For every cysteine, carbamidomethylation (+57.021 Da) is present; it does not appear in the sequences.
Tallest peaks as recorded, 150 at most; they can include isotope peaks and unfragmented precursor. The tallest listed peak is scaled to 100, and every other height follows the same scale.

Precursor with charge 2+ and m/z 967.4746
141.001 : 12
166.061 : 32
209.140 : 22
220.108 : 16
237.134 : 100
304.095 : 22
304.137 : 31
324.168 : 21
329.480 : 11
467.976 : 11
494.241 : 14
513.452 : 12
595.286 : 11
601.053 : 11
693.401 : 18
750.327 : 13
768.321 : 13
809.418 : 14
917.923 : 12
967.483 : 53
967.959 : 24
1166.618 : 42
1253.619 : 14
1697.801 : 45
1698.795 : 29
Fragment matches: 237.134 [b2], 1697.801 [y15], 1166.618 [y10], 1698.795 [y15 M+1], 209.140 [a2], 324.168 [b3], 494.241 [y4], 809.418 [y7], 768.321 [b7], 750.327 [b7-H2O], 917.923 [y16^2], 595.286 [y5]
Potential peptides:
* VHSENNSPFLTITSMTR, 0.90
PTMs: none | Elemental formula: C82H132N24O28S | Calculated monoisotopic mass: 1932.9364 Da | Bonds covered: 7 of 16 | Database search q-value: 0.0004 | Protein match: Dolichyl-diphosphooligosaccharide--protein glycosyltransferase subunit 1 (RPN1, A0AAA9TFB6) | Taxon: Bos taurus | Measured neutral mass: 1932.935 Da

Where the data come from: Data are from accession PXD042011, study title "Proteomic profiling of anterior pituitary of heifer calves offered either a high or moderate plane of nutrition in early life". Source species: Bos taurus. Sample conditions: material: anterior pituitary; treatment: high plane of nutrition; time: 21 weeks of age. The protease used was trypsin. Spectra from Q Exactive HF, fragmentation method HCD.